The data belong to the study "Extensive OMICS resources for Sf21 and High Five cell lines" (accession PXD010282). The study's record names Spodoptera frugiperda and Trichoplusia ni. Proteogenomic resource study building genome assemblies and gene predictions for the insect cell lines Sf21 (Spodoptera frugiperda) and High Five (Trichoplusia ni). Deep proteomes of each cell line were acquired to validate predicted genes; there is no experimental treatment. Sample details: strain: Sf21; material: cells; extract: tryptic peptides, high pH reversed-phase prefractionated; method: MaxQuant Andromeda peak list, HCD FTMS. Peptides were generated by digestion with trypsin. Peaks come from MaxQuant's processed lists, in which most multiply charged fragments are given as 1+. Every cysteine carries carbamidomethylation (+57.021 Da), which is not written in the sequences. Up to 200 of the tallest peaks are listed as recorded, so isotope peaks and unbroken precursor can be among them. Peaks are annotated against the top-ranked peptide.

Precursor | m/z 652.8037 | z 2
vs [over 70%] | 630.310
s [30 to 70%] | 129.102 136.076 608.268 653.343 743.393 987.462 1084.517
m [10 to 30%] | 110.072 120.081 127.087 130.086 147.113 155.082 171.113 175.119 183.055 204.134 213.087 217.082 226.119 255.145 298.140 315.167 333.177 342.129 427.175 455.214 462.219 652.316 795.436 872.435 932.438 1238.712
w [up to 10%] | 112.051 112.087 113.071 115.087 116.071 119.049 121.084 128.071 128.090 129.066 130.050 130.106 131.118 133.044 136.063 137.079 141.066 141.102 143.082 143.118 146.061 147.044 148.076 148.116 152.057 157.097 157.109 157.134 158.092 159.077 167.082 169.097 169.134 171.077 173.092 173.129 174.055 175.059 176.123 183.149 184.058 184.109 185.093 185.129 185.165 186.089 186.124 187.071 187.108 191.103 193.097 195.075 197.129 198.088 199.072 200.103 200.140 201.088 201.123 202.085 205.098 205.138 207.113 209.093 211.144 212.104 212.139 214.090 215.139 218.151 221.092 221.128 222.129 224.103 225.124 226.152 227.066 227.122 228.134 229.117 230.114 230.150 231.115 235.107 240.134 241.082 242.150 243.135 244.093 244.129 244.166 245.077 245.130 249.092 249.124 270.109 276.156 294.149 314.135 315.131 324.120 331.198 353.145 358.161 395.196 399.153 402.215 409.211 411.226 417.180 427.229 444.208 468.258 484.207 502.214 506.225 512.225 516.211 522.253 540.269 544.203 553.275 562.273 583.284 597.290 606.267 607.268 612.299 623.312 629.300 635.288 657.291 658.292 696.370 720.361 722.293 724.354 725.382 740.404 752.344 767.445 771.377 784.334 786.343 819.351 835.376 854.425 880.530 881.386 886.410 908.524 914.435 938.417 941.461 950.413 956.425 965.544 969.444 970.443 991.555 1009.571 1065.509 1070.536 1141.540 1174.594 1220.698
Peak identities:
147.11 → y1 +K
204.13 → y2 +G
333.18 → y3 +E
462.22 → y4 +E
630.31 → y6 +PA
743.39 → y7 +L
872.44 → y8 +E
987.46 → y9 +N[Deamidated]
1084.52 → y10 +P
1141.54 → y11 +G
221.09 → b2 +YG
129.10 → y1-18
130.09 → y1-17
186.12 → y2-18
187.11 → y2-17
315.17 → y3-18
444.21 → y4-18
612.30 → y6-18
725.38 → y7-18
854.43 → y8-18
969.44 → y9-18
970.44 → y9-17
562.27 → y11-18^2+
544.20 → b5-18
657.29 → b6-18
193.10 → a2
127.09 → int(GP-28)
141.10 → int(PA-28)
155.08 → int(GP)
159.08 → int(EG-28)
169.10 → int(PA)
173.09 → int(AE-28)
183.15 → int(LP-28)
185.09 → int(PN[Deamidated]-28)
187.07 → int(EG)
201.09 → int(AE)
211.14 → int(LP)
213.09 → int(PN[Deamidated])
215.14 → int(EL-28)
217.08 → int(N[Deamidated]E-28)
225.12 → int(EL-18)
227.07 → int(N[Deamidated]E-18)
243.14 → int(EL)
245.08 → int(N[Deamidated]E)
270.11 → int(GPN[Deamidated])
298.14 → int(PAE)
324.12 → int(PN[Deamidated]E-18)
342.13 → int(PN[Deamidated]E)
358.16 → int(N[Deamidated]EL)
399.15 → int(GPN[Deamidated]E)
411.23 → int(ELPA)
455.21 → int(PN[Deamidated]EL)
484.21 → int(PAEEG)
136.08 → immonium Y
128.09 → int(GP-28) iso1
130.11 → y1-18 iso1
137.08 → immonium Y iso1
148.12 → y1 iso1
205.14 → y2 iso1
214.09 → int(PN[Deamidated]) iso1
Leading candidate: YGPN[Deamidated]ELPAEEGK
Estimated probability: 99%
Mods: deamidation on N4
Chemical formula: C57H85N13O22
Precursor mass error: -0.3 ppm
Bond coverage: 10 of 11
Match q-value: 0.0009
Observed mass: 1303.593 Da